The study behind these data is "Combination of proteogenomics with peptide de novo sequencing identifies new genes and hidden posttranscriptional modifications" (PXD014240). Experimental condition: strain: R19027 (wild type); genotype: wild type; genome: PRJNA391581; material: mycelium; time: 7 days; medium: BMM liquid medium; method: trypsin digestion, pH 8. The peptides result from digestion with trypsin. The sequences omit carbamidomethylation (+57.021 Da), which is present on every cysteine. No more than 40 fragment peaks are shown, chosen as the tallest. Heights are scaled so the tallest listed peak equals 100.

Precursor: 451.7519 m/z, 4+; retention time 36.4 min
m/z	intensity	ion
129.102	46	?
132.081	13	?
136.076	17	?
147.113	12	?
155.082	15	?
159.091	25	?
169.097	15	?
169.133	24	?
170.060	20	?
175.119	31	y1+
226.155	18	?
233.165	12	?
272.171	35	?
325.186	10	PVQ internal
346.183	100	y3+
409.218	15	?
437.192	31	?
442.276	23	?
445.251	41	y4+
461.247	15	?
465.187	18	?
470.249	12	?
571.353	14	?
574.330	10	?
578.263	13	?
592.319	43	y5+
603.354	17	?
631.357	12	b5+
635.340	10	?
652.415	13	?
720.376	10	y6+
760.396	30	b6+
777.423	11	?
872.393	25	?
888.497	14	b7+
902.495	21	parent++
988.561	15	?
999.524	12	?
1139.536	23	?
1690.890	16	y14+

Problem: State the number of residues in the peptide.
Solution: It contains 15 residues.

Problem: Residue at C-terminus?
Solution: Arginine, R.

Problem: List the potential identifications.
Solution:
- IDRFVEKPVQFVGNR - very strong

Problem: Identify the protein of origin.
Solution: Mannose-1-phosphate guanyltransferase (SMACR_07928, A0A8S8ZBS7), residues 157 to 171.